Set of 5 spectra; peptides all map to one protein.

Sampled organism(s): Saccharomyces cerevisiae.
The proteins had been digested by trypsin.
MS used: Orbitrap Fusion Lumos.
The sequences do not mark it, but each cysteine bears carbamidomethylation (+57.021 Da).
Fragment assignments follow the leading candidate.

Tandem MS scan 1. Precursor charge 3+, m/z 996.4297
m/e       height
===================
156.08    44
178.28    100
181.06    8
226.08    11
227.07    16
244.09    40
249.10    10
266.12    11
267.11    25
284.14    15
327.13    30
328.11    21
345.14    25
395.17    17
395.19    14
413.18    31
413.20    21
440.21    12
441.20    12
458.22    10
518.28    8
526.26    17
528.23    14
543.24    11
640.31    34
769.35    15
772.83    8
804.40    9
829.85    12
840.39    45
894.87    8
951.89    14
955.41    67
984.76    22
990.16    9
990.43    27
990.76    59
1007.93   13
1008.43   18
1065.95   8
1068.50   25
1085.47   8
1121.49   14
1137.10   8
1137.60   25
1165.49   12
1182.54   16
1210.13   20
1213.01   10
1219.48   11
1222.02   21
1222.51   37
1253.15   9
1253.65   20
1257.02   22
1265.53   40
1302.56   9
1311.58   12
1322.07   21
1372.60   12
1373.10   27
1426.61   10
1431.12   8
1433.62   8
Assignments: y1 at 156.08, b2-18 at 226.08, b2-17 at 227.07, b2 at 244.09, y2-18 at 266.12, y2-17 at 267.11, y2 at 284.14, b3-18 at 327.13, b3-17 at 328.11, b3 at 345.14, y3-18 at 395.17, y3 at 413.18, b4-18 at 440.21, b4-17 at 441.20, b4 at 458.22, y4 at 526.26, b5-17 at 528.23, y5 at 640.31, y6 at 769.35, b14-17(2+) at 772.83, b15-18(2+) at 829.85, y7 at 840.39, b17-17(2+) at 951.89, y8 at 955.41, precursor-18(3+) at 990.43, precursor-17(3+) at 990.76, b18-18(2+) at 1007.93, b18-17(2+) at 1008.43, y9 at 1068.50, y18(2+) at 1085.47, y10 at 1182.54, y21-18(2+) at 1213.01, y21(2+) at 1222.02, b22-18(2+) at 1222.51, y22-17(2+) at 1257.02, y22(2+) at 1265.53, y11 at 1311.58, y23(2+) at 1322.07, y24(2+) at 1372.60, y24(2+) iso1 at 1373.10, y12 at 1426.61
ID: QDTLSSDATRNENEDENLDAENIEQH - almost certain

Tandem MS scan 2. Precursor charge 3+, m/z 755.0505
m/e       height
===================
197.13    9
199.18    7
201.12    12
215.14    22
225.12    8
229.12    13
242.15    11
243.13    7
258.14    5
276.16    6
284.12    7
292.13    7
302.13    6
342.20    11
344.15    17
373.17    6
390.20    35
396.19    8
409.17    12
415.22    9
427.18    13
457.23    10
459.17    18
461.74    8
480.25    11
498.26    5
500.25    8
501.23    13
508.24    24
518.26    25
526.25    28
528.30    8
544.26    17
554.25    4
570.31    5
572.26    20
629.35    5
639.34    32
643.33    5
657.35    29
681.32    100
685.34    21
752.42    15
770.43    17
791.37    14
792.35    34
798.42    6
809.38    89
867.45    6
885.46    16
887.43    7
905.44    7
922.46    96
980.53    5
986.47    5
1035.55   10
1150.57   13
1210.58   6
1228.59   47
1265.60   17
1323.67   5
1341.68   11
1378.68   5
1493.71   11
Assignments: int(LN(+0.98)-28) at 201.12, a2 at 215.14, b2-18 at 225.12, int(LN(+0.98)) at 229.12, int(LQ) at 242.15, b2 at 243.13, y2-18 at 258.14, y2 at 276.16, int(N(+0.98)SV-18) at 284.12, int(QY) at 292.13, int(N(+0.98)SV) at 302.13, int(IID) at 342.20, int(DLD) at 344.15, y3-17 at 373.17, y3 at 390.20, y6-18(2+) at 396.19, int(LN(+0.98)SV) at 415.22, b4-18 at 427.18, int(IDLD) at 457.23, int(DLDD) at 459.17, y7(2+) at 461.74, y4-18 at 500.25, y4-17 at 501.23, y4 at 518.26, b5-18 at 526.25, b5 at 544.26, a6 at 629.35, b6-18 at 639.34, b6 at 657.35, y5 at 681.32, b7-18 at 752.42, b7 at 770.43, y6-18 at 791.37, y6-17 at 792.35, y6 at 809.38, b8-18 at 867.45, b8 at 885.46, y7-17 at 905.44, y7 at 922.46, b9-18 at 980.53, y8 at 1035.55, y9 at 1150.57, b11-18 at 1210.58, b11 at 1228.59, y10 at 1265.60, b12-18 at 1323.67, b12 at 1341.68, y11 at 1378.68, y12 at 1493.71
ID: ELN(+0.98)SVIIDLDDILQYQNEK - highly likely

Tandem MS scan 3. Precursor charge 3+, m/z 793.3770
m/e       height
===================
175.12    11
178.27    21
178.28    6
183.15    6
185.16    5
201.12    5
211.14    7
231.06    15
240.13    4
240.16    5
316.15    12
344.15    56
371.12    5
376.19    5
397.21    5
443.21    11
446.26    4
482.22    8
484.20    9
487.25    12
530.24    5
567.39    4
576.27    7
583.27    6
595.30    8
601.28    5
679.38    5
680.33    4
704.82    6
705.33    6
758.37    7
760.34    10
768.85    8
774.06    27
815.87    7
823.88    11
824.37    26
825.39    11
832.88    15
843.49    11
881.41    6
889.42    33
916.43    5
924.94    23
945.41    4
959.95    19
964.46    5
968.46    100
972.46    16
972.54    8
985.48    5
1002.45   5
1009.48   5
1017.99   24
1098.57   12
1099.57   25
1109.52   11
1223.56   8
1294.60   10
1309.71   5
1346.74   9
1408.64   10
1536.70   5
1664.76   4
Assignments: y1 at 175.12, b2 at 231.06, a3 at 316.15, b3 at 344.15, b4 at 443.21, y3 at 482.22, b5 at 530.24, b6-18 at 583.27, y4 at 595.30, b6 at 601.28, y11(2+) at 704.82, y11(2+) iso1 at 705.33, y12-17(2+) at 760.34, y12(2+) at 768.85, y13-18(2+) at 823.88, y13-17(2+) at 824.37, y6 at 825.39, y13(2+) at 832.88, y14(2+) at 889.42, y15-17(2+) at 916.43, y15(2+) at 924.94, y16-17(2+) at 959.95, y16(2+) at 968.46, y7 at 972.46, y17-17(2+) at 1009.48, y17(2+) at 1017.99, y8 at 1109.52, y9 at 1223.56, y10 at 1294.60, y11 at 1408.64, y12 at 1536.70, y13 at 1664.76
ID: DDLVSAIQQNANHFTELFCR - almost certain

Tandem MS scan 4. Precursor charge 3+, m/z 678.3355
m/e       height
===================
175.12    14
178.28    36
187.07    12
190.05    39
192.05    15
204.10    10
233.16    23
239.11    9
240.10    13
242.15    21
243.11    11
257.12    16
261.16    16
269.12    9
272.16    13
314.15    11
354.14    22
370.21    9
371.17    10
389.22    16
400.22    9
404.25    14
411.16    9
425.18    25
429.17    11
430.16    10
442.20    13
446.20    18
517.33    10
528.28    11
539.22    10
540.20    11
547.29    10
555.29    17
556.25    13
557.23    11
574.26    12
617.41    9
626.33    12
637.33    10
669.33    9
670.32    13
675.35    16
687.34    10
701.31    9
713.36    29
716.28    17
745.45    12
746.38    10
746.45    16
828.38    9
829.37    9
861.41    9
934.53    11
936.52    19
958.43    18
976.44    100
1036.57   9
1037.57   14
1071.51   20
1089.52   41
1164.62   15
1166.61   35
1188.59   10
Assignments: y2-17 at 187.07, y2 at 204.10, a2 at 233.16, b2 at 261.16, int(SAI) at 272.16, int(QNA) at 314.15, int(IQQ) at 370.21, int(QQN) at 371.17, b3 at 389.22, int(LQGT) at 400.22, y4-17 at 429.17, int(QADD) at 430.16, int(QQNA) at 442.20, y4 at 446.20, b5 at 547.29, y5-17 at 557.23, y5 at 574.26, y6-17 at 670.32, b6 at 675.35, y6 at 687.34, b7 at 746.38, y8-17 at 828.38, b8 at 861.41, b9-18 at 958.43, b9 at 976.44, b10-18 at 1071.51, b10 at 1089.52, b11 at 1188.59
ID: FLQGTQADDLVSAIQQNAN - almost certain

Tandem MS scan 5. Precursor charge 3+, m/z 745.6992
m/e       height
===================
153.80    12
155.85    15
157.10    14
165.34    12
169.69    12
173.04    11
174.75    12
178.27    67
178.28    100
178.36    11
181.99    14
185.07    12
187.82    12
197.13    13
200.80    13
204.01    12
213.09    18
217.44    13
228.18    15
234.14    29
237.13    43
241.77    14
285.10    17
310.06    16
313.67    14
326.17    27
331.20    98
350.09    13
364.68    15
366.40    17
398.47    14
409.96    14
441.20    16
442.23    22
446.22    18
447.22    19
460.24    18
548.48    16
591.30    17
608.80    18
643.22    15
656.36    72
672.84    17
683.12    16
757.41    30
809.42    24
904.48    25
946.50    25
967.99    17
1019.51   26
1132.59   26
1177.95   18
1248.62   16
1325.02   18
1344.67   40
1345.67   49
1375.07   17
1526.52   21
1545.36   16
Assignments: y3-18(2+) at 157.10, y2 at 234.14, b2 at 237.13, int(PDL) at 326.17, y3 at 331.20, int(PDLD) at 441.20, y4-18 at 442.23, b7(2+) at 446.22, y4 at 460.24, b10(2+) at 608.80, y6 at 656.36, y12(2+) at 672.84, y7 at 757.41, y8 at 904.48, y9 at 1019.51, y10 at 1132.59, y12 at 1344.67, y12 iso1 at 1345.67
ID: VHM(+15.99)HNKQPDLDFTPVEPSK - highly likely / VHMH(+15.99)NKQPDLDFTPVEPSK - less likely
The fragments leave the site open.

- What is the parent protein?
  DNA replication licensing factor MCM7 (MCM7, P38132).

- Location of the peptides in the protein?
  QDTLSSDATRNENEDENLDAENIEQH (30-55), ELNSVIIDLDDILQYQNEK (74-92), FLQGTQADDLVSAIQQNAN (93-111), DDLVSAIQQNANHFTELFCR (100-119), VHMHNKQPDLDFTPVEPSK (619-637).

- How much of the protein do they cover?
  Residues covered: 91; residues in the protein: 845; coverage: 11%.